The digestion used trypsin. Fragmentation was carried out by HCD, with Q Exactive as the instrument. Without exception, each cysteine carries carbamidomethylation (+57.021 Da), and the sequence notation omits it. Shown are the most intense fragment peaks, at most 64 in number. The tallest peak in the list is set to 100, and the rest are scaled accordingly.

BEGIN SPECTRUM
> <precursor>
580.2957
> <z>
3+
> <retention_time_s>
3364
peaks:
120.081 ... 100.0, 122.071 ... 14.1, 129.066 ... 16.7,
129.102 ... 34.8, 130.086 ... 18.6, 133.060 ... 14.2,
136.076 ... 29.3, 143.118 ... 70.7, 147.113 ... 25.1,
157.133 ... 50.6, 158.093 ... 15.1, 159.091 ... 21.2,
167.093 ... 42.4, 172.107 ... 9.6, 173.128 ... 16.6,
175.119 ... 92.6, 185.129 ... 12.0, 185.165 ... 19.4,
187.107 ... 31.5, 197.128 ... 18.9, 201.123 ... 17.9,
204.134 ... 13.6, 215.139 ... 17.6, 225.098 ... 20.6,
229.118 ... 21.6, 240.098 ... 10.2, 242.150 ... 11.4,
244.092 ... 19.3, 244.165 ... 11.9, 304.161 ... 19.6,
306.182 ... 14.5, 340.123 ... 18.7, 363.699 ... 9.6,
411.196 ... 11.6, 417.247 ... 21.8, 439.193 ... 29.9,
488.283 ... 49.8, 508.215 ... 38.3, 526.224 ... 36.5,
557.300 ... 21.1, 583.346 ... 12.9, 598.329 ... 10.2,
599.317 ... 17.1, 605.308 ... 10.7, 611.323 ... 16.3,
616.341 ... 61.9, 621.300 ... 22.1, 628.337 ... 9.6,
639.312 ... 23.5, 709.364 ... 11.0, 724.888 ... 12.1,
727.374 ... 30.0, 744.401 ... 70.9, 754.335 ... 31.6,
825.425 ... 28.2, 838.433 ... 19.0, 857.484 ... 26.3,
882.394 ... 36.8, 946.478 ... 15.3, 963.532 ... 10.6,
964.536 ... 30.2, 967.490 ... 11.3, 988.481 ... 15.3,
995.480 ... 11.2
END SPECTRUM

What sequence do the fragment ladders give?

From precursor m/z 580.2957 and charge 3+, the neutral mass comes to 1737.865 Da.

With water plus a proton (19.018) as the starting point, the y ladder from the C-terminus reads:
y1 175.119: +156.101 = R
y2 304.161: +129.042 = E
y3 417.247: +113.086 = L/I
y4 488.283: +71.036 = A
y5 616.341: +128.058 = Q
y6 744.401: +128.060 = Q
y7 857.484: +113.083 = L/I
From the last y ion to the intact peptide (MH+): 881.39 = a gap of unknown composition

b ladder (N-terminus first), start = proton (1.007):
b2 225.098: +224.091 = a gap that may be H + S (this step gives no order)
b3 340.123: +115.025 = D
b4 439.193: +99.070 = V
b5 526.224: +87.031 = S
b6 639.312: +113.088 = L/I
b7 754.335: +115.023 = D
b8 882.394: +128.059 = Q
b9 995.480: +113.086 = L/I

That gives [224.091 Da]DVSLDQLQQALER; these steps do not settle the rest. Leu and Ile weigh the same, so both are written L.

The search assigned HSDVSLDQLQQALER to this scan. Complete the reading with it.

HS weighs 224.091, for the gap of 224.091.
The peptide's calculated mass is 1737.865 Da.

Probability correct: 0.99
Peak annotations: 157.133 (internal AL-CO); 158.093 (y1-NH3); 173.128 (internal SL-CO); 175.119 (y1); 185.129 (internal AL); 187.107 (internal VS); 201.123 (internal SL); 225.098 (b2); 229.118 (internal LD); 242.150 (internal QL); 244.092 (internal DQ); 304.161 (y2); 340.123 (b3); 363.699 (y6-H2O²⁺); 411.196 (a4); 417.247 (y3); 439.193 (b4); 488.283 (y4); 508.215 (b5-H2O); 526.224 (b5); 598.329 (y5-H2O); 599.317 (y5-NH3); 616.341 (y5); 621.300 (b6-H2O); 639.312 (b6); 727.374 (y6-NH3); 744.401 (y6); 754.335 (b7); 857.484 (y7); 882.394 (b8); 995.480 (b9)